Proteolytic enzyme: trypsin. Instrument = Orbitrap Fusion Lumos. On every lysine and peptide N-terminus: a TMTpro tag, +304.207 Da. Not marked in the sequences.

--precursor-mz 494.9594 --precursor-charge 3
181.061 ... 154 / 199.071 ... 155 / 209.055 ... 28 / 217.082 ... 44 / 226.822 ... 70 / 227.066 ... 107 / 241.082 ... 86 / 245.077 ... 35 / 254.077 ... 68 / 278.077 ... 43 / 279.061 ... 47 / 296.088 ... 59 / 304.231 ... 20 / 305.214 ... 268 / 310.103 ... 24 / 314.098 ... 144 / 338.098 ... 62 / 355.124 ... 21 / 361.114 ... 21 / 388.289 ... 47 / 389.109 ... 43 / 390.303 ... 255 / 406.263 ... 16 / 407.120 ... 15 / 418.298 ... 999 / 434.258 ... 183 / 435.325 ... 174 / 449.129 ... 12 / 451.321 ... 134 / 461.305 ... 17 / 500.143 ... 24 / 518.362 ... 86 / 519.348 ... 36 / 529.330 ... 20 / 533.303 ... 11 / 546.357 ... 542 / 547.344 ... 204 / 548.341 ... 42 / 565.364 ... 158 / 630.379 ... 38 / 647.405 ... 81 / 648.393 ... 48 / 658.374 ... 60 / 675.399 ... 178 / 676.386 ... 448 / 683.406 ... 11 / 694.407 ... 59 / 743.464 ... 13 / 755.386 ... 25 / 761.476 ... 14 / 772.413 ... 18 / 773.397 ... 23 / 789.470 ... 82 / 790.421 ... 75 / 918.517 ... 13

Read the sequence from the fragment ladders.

The precursor has m/z 494.9594 and charge 3+, which gives a neutral mass of 1481.856 Da.

The y ladder begins at 19.018 (water plus a proton) and is read from the C-terminus:
y1 451.321: +432.303 = K(+304.21)
y2 565.364: +114.043 = N
y3 694.407: +129.043 = E
From the final y ion to the full peptide (MH+): 788.46 = a gap of unknown composition

b series, N-terminal end first, starting from the mass of a proton (1.007):
b1 434.258: +433.251 = E with the terminal +304.21
b2 547.344: +113.086 = L/I
b3 676.386: +129.042 = E
b4 789.470: +113.084 = L/I
b5 918.517: +129.047 = E
Last b ion to whole peptide (MH+, less water): 546.34 = a gap that fits K(+304.21) + N (order open)

Result: EIELENK, 1481.859 Da (calculated). The masses do not tell L from I, so that choice is not read from the ladders.

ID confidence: 99%
Ion assignments: 676.386 [b(3)], 305.214 [whole tag], 547.344 [b(2)], 434.258 [b(1)], 565.364 [y(2)], 451.321 [y(1)], 789.470 [b(4)], 658.374 [b(3)-H2O], 694.407 [y(3)], 648.393 [a(3)], 548.341 [y(2)-NH3], 519.348 [a(2)], 529.330 [b(2)-H2O], 406.263 [a(1)], 761.476 [a(4)], 918.517 [b(5)]